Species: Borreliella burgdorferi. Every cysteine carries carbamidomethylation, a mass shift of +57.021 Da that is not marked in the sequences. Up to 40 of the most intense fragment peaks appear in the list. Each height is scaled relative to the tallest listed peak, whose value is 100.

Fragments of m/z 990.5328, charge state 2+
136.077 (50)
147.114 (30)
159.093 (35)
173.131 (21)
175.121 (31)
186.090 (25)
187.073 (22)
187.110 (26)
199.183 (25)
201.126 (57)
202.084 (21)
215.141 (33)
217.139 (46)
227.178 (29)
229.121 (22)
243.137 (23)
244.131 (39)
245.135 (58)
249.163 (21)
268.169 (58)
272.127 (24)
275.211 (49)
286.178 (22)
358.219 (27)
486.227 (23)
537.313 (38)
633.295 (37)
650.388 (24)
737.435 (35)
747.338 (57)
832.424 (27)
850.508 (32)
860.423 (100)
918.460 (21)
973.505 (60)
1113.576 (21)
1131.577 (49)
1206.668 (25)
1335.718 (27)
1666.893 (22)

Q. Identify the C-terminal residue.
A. That is lysine (K).

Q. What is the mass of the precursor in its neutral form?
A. Evaluating 2 × (m/z − 1.00728) gives 1979.051 Da.

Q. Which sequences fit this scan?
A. (ac)-TGISMIENEILSIFDKK
Certainty: 99%

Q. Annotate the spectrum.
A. y1 at 147.114, y2 at 275.211, a3 at 286.178, IENE internal at 486.227, y4 at 537.313, y5 at 650.388, y6 at 737.435, y7 at 850.508, y10 at 1206.668, y11 at 1335.718, y14 at 1666.893